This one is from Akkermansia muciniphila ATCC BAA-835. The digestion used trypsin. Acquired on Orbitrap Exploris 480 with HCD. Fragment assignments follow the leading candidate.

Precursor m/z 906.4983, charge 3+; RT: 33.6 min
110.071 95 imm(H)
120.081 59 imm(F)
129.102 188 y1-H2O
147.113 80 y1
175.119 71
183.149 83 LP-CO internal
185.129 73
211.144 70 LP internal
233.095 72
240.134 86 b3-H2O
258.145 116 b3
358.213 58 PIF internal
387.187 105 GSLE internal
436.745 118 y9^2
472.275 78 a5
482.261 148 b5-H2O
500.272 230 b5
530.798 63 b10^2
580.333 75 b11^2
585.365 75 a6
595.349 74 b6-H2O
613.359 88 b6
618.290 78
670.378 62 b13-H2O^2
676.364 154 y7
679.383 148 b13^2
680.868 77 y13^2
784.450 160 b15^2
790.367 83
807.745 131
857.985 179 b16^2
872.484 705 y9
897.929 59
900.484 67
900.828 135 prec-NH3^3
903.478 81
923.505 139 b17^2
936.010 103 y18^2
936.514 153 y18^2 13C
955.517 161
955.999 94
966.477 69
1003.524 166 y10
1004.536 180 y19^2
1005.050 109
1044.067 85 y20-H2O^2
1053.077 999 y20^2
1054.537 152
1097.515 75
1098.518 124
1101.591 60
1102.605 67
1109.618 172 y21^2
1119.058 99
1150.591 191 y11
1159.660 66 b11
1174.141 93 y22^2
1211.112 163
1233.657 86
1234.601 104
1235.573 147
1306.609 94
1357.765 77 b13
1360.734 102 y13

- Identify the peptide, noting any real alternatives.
  1. LGSLELPHGRVPTPIFMPVGTQGSVK [secure]

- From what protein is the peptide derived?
  Queuine tRNA-ribosyltransferase (tgt, B2UMR2), residues 16 to 41.